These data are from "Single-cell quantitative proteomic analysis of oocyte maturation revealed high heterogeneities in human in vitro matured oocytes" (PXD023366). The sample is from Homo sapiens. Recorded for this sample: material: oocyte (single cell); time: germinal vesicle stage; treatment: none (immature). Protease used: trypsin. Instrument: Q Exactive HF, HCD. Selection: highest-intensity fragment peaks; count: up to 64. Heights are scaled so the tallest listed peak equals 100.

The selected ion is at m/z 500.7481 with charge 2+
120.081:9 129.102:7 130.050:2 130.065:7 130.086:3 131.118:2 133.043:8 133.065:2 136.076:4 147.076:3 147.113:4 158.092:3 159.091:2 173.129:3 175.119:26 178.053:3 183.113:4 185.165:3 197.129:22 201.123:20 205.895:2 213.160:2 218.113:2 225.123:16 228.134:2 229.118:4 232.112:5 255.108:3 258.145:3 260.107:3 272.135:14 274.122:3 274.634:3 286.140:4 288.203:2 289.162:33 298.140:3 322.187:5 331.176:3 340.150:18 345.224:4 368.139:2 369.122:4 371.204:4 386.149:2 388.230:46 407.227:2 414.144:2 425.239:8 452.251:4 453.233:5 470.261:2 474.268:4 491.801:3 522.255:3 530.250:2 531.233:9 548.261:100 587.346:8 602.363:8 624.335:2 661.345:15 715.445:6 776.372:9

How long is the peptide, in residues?
The peptide has 8 residues.

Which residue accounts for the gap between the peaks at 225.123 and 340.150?
The separation is 115.027, consistent with aspartate (D) at residue mass 115.027.

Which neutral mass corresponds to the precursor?
First m/z − 1.00728, then × 2: 999.482 Da.

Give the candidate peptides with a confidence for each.
(pyro)-QLDLC(cam)VNR (0.99)

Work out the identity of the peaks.
133.043: imm. C(cam)
158.092: y1-NH3+
175.119: y1+
197.129: a2+
201.123: int. LD-CO
225.123: b2+
229.118: int. LD
232.112: int. C(cam)V-CO
260.107: int. C(cam)V
272.135: y2-NH3+
274.122: int. LC(cam)
274.634: y4++
289.162: y2+
331.176: y5++
340.150: b3+
371.204: y3-NH3+
388.230: y3+
425.239: a4+
453.233: b4+
530.250: y4-H2O+
531.233: y4-NH3+
548.261: y4+
661.345: y5+
776.372: y6+

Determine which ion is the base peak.
The peak at m/z 548.261 is assigned to y4+, which represents the last 4 residues (CVNR), charge 1+.